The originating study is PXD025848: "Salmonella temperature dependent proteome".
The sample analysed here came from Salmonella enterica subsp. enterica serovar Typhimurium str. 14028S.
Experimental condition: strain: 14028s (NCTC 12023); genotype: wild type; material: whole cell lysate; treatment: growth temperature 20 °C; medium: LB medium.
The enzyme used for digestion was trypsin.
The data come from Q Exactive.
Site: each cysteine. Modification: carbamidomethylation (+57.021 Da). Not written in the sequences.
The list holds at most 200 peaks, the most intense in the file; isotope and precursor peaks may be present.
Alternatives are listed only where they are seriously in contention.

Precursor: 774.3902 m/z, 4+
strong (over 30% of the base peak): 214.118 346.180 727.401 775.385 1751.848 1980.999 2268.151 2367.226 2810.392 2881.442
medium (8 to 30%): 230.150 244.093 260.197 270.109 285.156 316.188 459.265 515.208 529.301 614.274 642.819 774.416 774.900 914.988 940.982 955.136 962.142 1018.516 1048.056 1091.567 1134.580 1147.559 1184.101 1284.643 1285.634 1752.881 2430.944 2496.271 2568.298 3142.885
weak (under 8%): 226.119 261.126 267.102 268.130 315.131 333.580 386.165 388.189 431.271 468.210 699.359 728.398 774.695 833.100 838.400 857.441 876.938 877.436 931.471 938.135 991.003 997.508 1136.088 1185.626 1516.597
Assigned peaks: 260.197 = y2; 529.301 = y5; 727.401 = y7; 1018.516 = y9; 1147.559 = y10; 1284.643 = y11; 642.819 = y11 2+; 699.359 = y12 2+; 1751.848 = y16; 1980.999 = y18; 991.003 = y18 2+; 2268.151 = y21; 1134.580 = y21 2+; 2367.226 = y22; 1184.101 = y22 2+; 2496.271 = y23; 2810.392 = y27; 2881.442 = y28; 214.118 = b2; 285.156 = b3; 931.471 = y17-H2O 2+; 268.130 = b3-NH3; 226.119 = int QP; 230.150 = int TK; 244.093 = int AGD; 270.109 = int PGD; 315.131 = int AGDA; 468.210 = int PTPGD; 728.398 = y7 isotope
Proposed peptides:
* NVAGDAAEVSSITKPGAEIHEYQPTPGDIK	strong, 90%
Modifications: none
Elemental formula: C134H212N36O48
Precursor mass error: +2.0 ppm
Backbone bonds with an ion: 14 of 29
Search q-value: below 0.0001
Precursor neutral mass: 3093.532 Da
Stretches of unproven order: N1-V2, G4-A7, S10-I12, T13-K14, P15-E18, Y22-Q23, P24-T25, P26-D28, I29-K30